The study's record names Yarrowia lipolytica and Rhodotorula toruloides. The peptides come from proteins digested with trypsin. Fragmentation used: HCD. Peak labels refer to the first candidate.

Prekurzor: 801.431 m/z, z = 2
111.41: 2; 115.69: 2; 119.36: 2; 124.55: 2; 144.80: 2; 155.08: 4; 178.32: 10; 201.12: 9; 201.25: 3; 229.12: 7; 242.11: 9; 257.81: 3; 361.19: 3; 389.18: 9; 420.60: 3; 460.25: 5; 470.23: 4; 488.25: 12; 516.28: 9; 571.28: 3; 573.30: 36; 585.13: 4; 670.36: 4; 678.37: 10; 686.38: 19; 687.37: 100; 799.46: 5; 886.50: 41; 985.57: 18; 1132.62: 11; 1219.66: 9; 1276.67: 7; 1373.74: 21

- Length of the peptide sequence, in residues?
  17 residues long.

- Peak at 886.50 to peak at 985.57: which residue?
  The observed gap, 99.07, agrees with the residue mass of valine (V), 99.07.

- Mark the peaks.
  y_6 at 516.28, y_7 +G at 573.30, y_8 +L at 686.38, y_9 +I at 799.46, y_10 +S at 886.50, y_11 +V at 985.57, y_12 +F at 1132.62, y_13 +S at 1219.66, y_14 +G at 1276.67, y_15 +P at 1373.74, y_15(2+) at 687.37, b_2 +VE at 229.12, b_5 +PGS at 470.23, y_15-18(2+) at 678.37, a_2 at 201.12, int. PG at 155.08, int. PGS at 242.11, int. PGSF at 389.18, int. PGSFV at 488.25

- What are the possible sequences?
  VEPGSFVSILGPSGAGK 99%

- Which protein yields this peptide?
  ATP-binding cassette, subfamily G (WHITE), member 2 (Rt10032_c12g4685, A0A511KJU9, Rhodotorula toruloides), residues 465 to 481; the same sequence is also encoded elsewhere (other genes: 2).